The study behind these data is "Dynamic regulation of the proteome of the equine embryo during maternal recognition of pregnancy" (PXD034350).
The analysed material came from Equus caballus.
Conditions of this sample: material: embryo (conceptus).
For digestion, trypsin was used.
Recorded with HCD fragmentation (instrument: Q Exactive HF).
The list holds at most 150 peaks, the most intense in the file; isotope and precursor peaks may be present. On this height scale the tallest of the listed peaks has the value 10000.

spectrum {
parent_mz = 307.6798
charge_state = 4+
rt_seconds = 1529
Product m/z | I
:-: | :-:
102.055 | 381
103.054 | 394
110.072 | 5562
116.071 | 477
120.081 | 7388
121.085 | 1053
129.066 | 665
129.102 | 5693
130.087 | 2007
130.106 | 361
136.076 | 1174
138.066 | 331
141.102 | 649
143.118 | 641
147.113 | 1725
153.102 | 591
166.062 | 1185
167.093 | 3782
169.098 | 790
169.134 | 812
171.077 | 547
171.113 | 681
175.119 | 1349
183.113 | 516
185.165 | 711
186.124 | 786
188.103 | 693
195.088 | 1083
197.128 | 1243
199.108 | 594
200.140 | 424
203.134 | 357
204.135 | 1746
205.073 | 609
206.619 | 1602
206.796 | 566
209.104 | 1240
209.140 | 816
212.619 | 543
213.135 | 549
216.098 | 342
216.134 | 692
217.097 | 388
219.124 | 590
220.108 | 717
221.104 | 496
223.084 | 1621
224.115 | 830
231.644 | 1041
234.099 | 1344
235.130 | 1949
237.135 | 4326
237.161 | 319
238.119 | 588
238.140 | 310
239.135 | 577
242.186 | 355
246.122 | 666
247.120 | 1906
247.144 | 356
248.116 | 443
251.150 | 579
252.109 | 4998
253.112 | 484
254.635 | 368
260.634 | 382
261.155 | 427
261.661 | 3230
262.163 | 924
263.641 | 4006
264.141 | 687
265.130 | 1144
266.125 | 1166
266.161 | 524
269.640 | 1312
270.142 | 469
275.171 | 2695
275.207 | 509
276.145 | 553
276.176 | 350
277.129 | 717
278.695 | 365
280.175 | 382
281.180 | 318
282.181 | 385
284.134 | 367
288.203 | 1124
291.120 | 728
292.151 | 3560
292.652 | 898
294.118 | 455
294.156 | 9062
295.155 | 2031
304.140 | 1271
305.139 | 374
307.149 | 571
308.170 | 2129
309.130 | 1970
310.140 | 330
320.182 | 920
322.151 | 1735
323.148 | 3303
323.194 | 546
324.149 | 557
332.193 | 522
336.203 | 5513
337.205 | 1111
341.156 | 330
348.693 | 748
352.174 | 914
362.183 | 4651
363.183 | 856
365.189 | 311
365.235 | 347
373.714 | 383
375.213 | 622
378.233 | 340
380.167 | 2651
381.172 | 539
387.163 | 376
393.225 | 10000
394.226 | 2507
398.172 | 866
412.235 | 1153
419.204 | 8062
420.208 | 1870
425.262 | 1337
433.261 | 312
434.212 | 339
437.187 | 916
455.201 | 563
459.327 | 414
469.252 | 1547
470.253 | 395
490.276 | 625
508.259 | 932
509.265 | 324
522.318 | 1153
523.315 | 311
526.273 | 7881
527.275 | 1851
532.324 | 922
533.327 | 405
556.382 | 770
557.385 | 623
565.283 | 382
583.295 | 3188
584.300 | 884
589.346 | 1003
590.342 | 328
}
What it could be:
1. VH[Carbamidomethyl]VPVIGGHAGK [35%]
2. VHVPVIGGH[Carbamidomethyl]AGK [20%]
3. [Carbamidomethyl]-VHVPVIGGHAGK [15%]
These differ only in where the modification sits.
Explained peaks, assuming the first:
immonium H 110.072
y1-18 129.102
y1-17 130.087
y1-18+i 130.106
y1 147.113
y2-18 186.124
y2 204.135
y4(2+) 206.619
y5(2+) 235.130
internal GGH 252.109
internal GGH+i 253.112
y6(2+) 263.641
y6(2+)+i 264.141
internal GHA 266.125
a2 266.161
y3 275.171
b2-18 276.145
y3+i 276.176
b2 294.156
y7(2+) 320.182
internal GGHA 323.148
internal GGHA+i 324.149
b3-18 375.213
b3 393.225
b3+i 394.226
y4 412.235
y5 469.252
y5+i 470.253
b4 490.276
y6 526.273
y6+i 527.275
b5 589.346